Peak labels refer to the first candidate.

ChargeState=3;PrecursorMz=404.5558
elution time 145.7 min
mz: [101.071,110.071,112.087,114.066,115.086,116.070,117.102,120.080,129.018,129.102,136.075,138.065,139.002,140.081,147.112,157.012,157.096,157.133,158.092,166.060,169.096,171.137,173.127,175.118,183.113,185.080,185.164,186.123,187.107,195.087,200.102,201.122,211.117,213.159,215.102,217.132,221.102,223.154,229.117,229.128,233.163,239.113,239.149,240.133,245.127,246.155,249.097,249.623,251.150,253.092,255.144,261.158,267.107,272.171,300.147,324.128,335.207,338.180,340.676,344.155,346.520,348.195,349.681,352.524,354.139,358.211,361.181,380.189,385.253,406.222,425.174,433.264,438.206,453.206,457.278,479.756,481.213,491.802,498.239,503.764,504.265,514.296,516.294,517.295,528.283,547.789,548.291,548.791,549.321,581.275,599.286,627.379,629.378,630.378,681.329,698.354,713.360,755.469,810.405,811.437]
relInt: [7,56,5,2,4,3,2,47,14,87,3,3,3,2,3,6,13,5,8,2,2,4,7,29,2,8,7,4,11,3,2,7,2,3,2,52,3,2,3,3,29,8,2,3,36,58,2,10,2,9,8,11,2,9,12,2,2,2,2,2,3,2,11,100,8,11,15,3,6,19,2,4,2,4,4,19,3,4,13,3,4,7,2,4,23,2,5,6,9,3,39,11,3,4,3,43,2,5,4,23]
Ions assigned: y(1) +R 175.118, y(2) +A 246.155, y(3) +D 361.181, y(4) +H 498.239, y(4)++ 249.623, y(5) +T 599.286, y(5)++ 300.147, y(6) +V 698.354, y(6)++ 349.681, y(7) +I 811.437, y(7)++ 406.222, y(8)++ +F 479.756, y(9)++ +P 528.283, y(9)+++ 352.524, b(2) +GV 157.096, b(5) +PFI 514.296, y(1)-NH3 158.092, y(2)-NH3 229.128, y(3)-NH3 344.155, y(4)-NH3 481.213, y(5)-H2O 581.275, y(6)-NH3 681.329, y(6)-H2O++ 340.676, a(2) 129.102, int. VT-CO 173.127, int. VT-H2O 183.113, int. IV-CO 185.164, int. VT 201.122, int. TH-CO 211.117, int. IV 213.159, int. PF-CO 217.132, int. TH-H2O 221.102, int. FI-CO 233.163, int. TH 239.113, int. PF 245.127, int. HD 253.092, int. FI 261.158, int. HDA 324.128, int. VTH 338.180, int. THD 354.139, int. PFI 358.211, int. THDA 425.174, int. VTHD 453.206, int. VPFI 457.278, imm H 110.071, imm R-NH3 112.087, imm F 120.080
Peptide call: GVPFIVTHDAR
Probability correct: 0.99
Monoisotopic mass: 1210.6459 Da; Precursor mass error: -0.2 ppm; Bond coverage: 9 of 10; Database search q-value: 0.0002; From protein: 40S ribosomal protein S4 (bma-rps-4, A0A1P6C990); Location: 135-145; Species: Brugia malayi; Precursor neutral mass: 1210.646 Da

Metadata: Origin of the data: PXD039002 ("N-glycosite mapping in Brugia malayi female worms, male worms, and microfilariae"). Sample organism: Brugia malayi. Recorded for this sample: material: whole worms; time: adult male; treatment: PNGase F deglycosylation in 18O water; extract: total tryptic peptides (no enrichment). Protein cleavage by trypsin. Spectra were acquired on Q Exactive.